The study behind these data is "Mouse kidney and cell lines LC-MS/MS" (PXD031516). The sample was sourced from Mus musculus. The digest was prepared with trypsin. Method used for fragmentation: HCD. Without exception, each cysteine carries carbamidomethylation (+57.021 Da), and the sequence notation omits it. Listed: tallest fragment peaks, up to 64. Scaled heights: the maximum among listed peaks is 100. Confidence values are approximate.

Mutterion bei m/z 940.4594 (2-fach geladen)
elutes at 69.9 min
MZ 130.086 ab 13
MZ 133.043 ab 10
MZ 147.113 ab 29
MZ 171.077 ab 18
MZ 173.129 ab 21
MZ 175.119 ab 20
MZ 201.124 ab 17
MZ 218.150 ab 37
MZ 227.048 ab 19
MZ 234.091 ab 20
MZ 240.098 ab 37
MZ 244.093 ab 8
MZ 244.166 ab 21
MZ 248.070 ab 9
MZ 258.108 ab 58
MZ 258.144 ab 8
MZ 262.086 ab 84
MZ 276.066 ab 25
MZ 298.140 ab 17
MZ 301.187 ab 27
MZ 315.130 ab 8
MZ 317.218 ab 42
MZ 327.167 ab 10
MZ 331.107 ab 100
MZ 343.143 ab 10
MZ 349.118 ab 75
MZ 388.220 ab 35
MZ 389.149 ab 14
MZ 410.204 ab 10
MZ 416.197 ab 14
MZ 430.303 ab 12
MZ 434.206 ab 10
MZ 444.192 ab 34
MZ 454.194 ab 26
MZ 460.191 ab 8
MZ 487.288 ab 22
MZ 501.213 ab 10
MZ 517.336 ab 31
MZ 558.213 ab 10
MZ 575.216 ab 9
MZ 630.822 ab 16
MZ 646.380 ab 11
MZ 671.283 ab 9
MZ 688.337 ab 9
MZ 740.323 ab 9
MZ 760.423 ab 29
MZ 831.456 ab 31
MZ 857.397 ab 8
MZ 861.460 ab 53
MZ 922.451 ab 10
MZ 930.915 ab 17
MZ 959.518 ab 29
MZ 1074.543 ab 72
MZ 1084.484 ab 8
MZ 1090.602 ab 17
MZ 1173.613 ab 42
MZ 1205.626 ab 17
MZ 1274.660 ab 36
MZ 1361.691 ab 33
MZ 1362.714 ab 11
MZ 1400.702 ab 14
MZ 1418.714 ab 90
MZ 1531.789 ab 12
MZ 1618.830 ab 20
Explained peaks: 147.11 y1 | 218.15 y2 | 317.22 y3 | 430.30 y4 | 517.34 y5 | 646.38 y6 | 760.42 y7 | 831.46 y8 | 959.52 y9 | 1074.54 y10 | 1173.61 y11 | 1274.66 y12 | 1361.69 y13 | 1418.71 y14 | 1531.79 y15 | 1618.83 y16 | 262.09 b2 | 349.12 b3 | 130.09 y1-NH3 | 201.12 y2-NH3 | 1400.70 y14-H2O | 331.11 b3-H2O | 444.19 b4-H2O | 501.21 b5-H2O | 234.09 a2 | 244.09 int(DQ) | 248.07 int(CS) | 258.14 int(SIG) | 315.13 int(DQA) | 133.04 immonium C(cam)
Likeliest peptide: TCSIGSTVDQANESIVAK
Conf.: near certain, 99%
Modifications: only the fixed ones
Calculated monoisotopic mass: 1878.8993 Da
Error: +2.6 ppm
Intensity explained: 61%
Bond coverage: 16 of 17
Source protein: Rac GTPase-activating protein 1 (Racgap1, Q9WVM1)
Location: 202-219
Residues the ladder does not order: T1-C2